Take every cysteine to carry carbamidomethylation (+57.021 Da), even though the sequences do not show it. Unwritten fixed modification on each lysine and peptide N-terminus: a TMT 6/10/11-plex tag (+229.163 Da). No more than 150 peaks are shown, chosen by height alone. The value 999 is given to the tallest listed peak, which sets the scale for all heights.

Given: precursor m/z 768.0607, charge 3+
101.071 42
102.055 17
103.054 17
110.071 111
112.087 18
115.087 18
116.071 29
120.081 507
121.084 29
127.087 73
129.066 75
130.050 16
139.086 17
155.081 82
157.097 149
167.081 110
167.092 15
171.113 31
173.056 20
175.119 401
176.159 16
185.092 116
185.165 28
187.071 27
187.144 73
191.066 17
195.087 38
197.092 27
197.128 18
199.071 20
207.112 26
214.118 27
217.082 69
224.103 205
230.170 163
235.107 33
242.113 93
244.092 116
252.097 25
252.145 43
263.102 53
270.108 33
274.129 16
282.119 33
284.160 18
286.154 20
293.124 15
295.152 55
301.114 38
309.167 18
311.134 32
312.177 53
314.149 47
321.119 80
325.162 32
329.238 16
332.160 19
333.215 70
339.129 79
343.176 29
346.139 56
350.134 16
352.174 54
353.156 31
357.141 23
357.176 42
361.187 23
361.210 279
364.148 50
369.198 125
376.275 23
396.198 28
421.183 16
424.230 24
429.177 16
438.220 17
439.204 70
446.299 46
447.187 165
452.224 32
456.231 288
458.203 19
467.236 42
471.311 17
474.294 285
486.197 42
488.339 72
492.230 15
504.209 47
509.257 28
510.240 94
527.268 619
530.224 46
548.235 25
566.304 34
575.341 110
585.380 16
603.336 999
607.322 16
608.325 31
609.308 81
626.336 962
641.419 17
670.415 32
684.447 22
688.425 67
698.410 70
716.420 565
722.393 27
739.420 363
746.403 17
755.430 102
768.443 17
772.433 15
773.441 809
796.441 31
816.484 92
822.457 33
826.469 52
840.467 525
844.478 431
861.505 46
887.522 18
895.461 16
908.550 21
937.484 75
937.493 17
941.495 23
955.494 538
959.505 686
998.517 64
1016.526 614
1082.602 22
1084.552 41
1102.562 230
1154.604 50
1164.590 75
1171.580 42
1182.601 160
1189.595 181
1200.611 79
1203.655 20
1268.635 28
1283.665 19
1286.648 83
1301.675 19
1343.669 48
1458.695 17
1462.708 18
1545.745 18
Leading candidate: MLELGADGPSFDTIVASGHR
Match probability: 99%
Chemical formula: C97[13C]4H161N26[15N]O32S
Calculated mass: 2301.1626 Da
Precursor mass error: -1.0 ppm
Share of listed intensity explained: 89%
Cleavages seen: 19 of 19
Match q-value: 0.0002
Residues whose order the peaks leave open: none
Peak annotations:
* 175.12 = y1
* 312.18 = y2
* 369.20 = y3
* 456.23 = y4
* 527.27 = y5
* 626.34 = y6
* 739.42 = y7
* 840.47 = y8
* 955.49 = y9
* 1102.56 = y10
* 1189.60 = y11
* 1286.65 = y12
* 1343.67 = y13
* 1458.70 = y14
* 361.21 = b1
* 474.29 = b2
* 603.34 = b3
* 716.42 = b4
* 773.44 = b5
* 844.48 = b6
* 959.51 = b7
* 1016.53 = b8
* 1200.61 = b10
* 1462.71 = b12
* 295.15 = y2-NH3
* 352.17 = y3-NH3
* 438.22 = y4-H2O
* 439.20 = y4-NH3
* 509.26 = y5-H2O
* 510.24 = y5-NH3
* 608.33 = y6-H2O
* 609.31 = y6-NH3
* 722.39 = y7-NH3
* 822.46 = y8-H2O
* 937.48 = y9-H2O
* 1084.55 = y10-H2O
* 1171.58 = y11-H2O
* 1268.64 = y12-H2O
* 698.41 = b4-H2O
* 755.43 = b5-H2O
* 826.47 = b6-H2O
* 941.50 = b7-H2O
* 998.52 = b8-H2O
* 1182.60 = b10-H2O
* 1545.75 = b13-H2O
* 333.22 = a1
* 446.30 = a2
* 575.34 = a3
* 688.43 = a4
* 816.48 = a6
* 101.07 = int(GA-CO)
* 127.09 = int(GP-CO)
* 129.07 = int(GA)
* 155.08 = int(GP)
* 157.10 = int(PS-CO)
* 167.08 = int(PS-H2O)
* 167.09 = int(GH-CO)
* 171.11 = int(LG)
* 173.06 = int(DG)
* 185.09 = int(PS)
* 187.07 = int(AD)
* 195.09 = int(GH)
* 199.07 = int(DT-H2O)
* 207.11 = int(SF-CO)
* 217.08 = int(DT)
* 224.10 = int(GPS-H2O)
* 235.11 = int(SF)
* 242.11 = int(GPS)
* 244.09 = int(GAD)
* 263.10 = int(FD)
* 270.11 = int(DGP)
* 282.12 = int(SGH)
* 301.11 = int(GADG)
* 314.15 = int(PSF-H2O)
* 332.16 = int(PSF)
* 346.14 = int(FDT-H2O)
* 350.13 = int(SFD)
* 353.16 = int(ASGH)
* 357.14 = int(DGPS)
* 357.18 = int(LGAD)
* 364.15 = int(FDT)
* 447.19 = int(PSFD)
* 548.24 = int(PSFDT)
* 102.06 = imm. E
* 110.07 = imm. H
* 112.09 = imm. R-NH3
* 120.08 = imm. F
* 230.17 = intact tag
* 121.08 = imm. F isotope

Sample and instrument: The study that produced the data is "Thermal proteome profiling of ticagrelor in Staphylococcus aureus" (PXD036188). The sample was sourced from Staphylococcus aureus. The sample: tmt mix: ticagrelor doses and temperatures (2D thermal proteome profiling). Protease: trypsin. Instrument: Q Exactive.